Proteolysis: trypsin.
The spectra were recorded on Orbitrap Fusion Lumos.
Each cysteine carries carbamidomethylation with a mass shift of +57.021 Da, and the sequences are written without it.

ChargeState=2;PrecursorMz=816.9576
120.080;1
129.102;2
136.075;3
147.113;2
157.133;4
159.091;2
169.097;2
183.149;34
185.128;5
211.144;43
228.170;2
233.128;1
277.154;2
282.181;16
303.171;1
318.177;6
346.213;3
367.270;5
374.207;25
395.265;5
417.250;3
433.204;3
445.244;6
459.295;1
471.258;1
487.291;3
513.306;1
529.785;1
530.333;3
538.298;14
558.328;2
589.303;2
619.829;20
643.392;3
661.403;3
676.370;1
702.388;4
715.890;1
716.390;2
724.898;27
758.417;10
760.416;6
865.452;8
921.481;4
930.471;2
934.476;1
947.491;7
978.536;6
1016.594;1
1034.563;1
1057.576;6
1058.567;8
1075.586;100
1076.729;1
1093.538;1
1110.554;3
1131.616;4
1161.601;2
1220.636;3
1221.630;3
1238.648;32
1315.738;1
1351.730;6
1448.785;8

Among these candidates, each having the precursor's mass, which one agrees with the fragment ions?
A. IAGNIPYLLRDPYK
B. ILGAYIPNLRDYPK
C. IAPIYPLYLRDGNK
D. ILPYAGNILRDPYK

Answer: C, IAPIYPLYLRDGNK. Count the b and y ions that match: 5 for A, 2 for B, 21 for C and 6 for D.

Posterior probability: 0.99
Fragment ions: 129.102 is y1-H2O, 136.075 is immonium Y, 147.113 is y1, 157.133 is a2, 169.097 is int(AP), 183.149 is int(PI-CO), 185.128 is b2, 211.144 is int(PI), 277.154 is int(IY), 282.181 is b3, 318.177 is y3, 367.270 is a4, 374.207 is int(PIY), 395.265 is b4, 433.204 is y4, 445.244 is int(APIY), 471.258 is int(PIYP), 487.291 is int(IYPL), 529.785 is y9-NH3++, 530.333 is a5, 538.298 is y9++, 558.328 is b5, 589.303 is y5, 619.829 is y10++, 643.392 is int(PLYLR), 676.370 is y11++, 702.388 is y6, 715.890 is y12-H2O++, 716.390 is y12-NH3++, 724.898 is y12++, 758.417 is int(PLYLRD), 760.416 is y13++, 865.452 is y7, 978.536 is y8, 1057.576 is y9-H2O, 1058.567 is y9-NH3, 1075.586 is y9, 1220.636 is y10-H2O, 1221.630 is y10-NH3, 1238.648 is y10, 1315.738 is b11, 1351.730 is y11, 1448.785 is y12